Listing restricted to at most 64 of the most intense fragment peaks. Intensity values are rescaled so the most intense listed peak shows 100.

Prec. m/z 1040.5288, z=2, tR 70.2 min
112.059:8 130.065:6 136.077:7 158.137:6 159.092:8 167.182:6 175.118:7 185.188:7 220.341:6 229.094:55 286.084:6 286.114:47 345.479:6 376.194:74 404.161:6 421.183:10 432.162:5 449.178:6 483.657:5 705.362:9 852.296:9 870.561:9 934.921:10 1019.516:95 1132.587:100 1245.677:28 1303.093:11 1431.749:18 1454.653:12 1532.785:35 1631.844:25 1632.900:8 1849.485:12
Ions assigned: y1 at 175.118, y4 at 376.194, y7 at 705.362, y11 at 1019.516, y12 at 1132.587, y13 at 1245.677, y14 at 1431.749, y15 at 1532.785, y16 at 1631.844, b2 at 229.094, b3 at 286.114, b4 at 449.178, a4 at 421.183, imm Y at 136.077, imm W at 159.092
Proposed sequence: NNGYVTWILGSAVTLDGGSR 0.99
Elemental formula: C91H142N26O30 | Calculated monoisotopic mass: 2079.0385 Da | Precursor error: +2.2 ppm | Matched intensity: 79% | Backbone bonds with an ion: 11 of 19 | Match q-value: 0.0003 | Protein: LOR/SDH bifunctional protein (TPE_0505, S6A2V6) | Order not fixed by the main ion series: G10-V13, T14-D16, G17-S19

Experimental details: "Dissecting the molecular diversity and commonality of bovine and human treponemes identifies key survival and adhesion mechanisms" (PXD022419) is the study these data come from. Sample details: organism: Treponema pedis; material: cell pellet. Proteins were digested with trypsin. What were the spectra measured on? Q Exactive.